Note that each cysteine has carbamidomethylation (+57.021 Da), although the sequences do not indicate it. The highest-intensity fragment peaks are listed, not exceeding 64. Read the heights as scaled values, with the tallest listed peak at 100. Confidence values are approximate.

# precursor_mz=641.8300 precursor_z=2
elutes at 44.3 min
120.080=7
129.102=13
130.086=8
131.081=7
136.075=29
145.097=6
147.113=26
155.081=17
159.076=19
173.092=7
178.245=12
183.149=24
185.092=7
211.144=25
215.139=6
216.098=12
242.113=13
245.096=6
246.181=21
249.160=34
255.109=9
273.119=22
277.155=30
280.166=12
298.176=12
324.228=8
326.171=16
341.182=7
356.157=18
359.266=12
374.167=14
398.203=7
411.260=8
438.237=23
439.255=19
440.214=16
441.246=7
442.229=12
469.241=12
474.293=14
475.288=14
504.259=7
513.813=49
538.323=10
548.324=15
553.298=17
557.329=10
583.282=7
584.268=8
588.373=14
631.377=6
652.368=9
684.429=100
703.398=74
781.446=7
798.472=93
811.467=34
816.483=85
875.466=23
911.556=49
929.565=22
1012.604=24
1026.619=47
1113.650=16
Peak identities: 631.377 y(5); 875.466 y(7); 438.237 y(7)^2; 277.155 b(2); 811.467 y(7)-CH4SO; 249.160 a(2); 136.075 imm. Y
Best hit: LYMPM[Oxidation]LITER - fairly high
Modifications: oxidation on M5; Formula: C57H95N13O16S2; Calculated mass: 1281.6461 Da; Precursor mass error: -0.5 ppm; Matched intensity: 14%; Cleavages seen: 3 of 9; Order not shown by the fragments: L1-Y2, P4-M5, L6-R10

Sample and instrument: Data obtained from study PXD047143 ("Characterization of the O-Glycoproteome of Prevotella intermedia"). The analysed material came from Prevotella intermedia ATCC 25611 = DSM 20706. Sample conditions: strain: ATCC 25611. Cleaved with trypsin. Instrument used: Orbitrap Fusion Lumos.